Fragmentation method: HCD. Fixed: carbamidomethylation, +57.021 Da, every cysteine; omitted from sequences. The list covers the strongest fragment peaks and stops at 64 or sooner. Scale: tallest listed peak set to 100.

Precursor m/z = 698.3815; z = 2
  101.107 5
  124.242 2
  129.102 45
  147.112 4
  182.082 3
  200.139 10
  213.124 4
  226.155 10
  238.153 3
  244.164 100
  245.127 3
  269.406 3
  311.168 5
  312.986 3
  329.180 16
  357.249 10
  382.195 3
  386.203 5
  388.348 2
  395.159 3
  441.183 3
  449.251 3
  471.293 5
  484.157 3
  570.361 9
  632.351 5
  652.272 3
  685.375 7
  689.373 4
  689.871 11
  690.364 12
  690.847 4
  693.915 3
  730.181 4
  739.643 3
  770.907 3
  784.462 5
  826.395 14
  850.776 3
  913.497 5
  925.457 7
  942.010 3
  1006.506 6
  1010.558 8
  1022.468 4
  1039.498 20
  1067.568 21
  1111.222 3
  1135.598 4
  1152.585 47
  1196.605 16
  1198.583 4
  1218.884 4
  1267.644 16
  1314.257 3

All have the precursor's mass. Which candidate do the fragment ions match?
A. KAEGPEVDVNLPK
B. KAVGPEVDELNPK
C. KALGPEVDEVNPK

A (KAEGPEVDVNLPK). The number of matched b and y ions is 19 for A, 8 for B and 6 for C.

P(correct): 90%
Fragment ions: 101.107 -> a1; 129.102 -> y1-H2O; 147.112 -> y1; 200.139 -> b2; 226.155 -> y2-H2O; 244.164 -> y2; 311.168 -> b3-H2O; 329.180 -> b3; 357.249 -> y3; 386.203 -> b4; 471.293 -> y4; 570.361 -> y5; 685.375 -> y6; 689.373 -> precursor-H2O^2; 689.871 -> precursor-NH3^2; 784.462 -> y7; 826.395 -> b8; 913.497 -> y8; 925.457 -> b9; 1010.558 -> y9; 1022.468 -> b10-NH3; 1039.498 -> b10; 1067.568 -> y10; 1152.585 -> b11; 1196.605 -> y11; 1267.644 -> y12